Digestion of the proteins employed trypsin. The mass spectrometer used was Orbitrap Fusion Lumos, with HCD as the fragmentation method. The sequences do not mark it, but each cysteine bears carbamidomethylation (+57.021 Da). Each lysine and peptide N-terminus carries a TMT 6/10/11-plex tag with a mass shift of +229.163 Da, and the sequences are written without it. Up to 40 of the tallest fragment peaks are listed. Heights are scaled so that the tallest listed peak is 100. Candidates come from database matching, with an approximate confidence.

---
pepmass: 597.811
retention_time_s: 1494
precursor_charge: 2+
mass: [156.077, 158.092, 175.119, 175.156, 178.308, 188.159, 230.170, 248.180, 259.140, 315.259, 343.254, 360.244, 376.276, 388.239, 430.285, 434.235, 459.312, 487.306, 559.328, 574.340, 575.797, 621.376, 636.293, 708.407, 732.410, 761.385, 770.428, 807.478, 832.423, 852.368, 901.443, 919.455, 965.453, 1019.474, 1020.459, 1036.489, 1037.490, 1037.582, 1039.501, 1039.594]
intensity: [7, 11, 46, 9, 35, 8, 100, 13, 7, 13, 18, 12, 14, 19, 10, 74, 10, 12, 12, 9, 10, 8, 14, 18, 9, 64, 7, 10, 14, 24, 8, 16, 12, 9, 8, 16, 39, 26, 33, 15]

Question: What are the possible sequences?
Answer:
#1 LSESDASTR: 99%

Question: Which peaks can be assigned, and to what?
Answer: 158.09 = y1-NH3; 175.12 = y1; 230.17 = whole tag; 259.14 = y2-NH3; 315.26 = a1; 343.25 = b1; 430.29 = b2; 434.24 = y4; 559.33 = b3; 636.29 = y6; 761.39 = b5; 832.42 = b6; 852.37 = y8; 901.44 = b7-H2O; 919.46 = b7

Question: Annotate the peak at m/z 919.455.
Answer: The m/z 919.455 peak is b7, meaning the first 7 residues (LSESDAS), charge 1+.

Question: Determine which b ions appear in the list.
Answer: b1, b2, b3, b5, b6 and b7.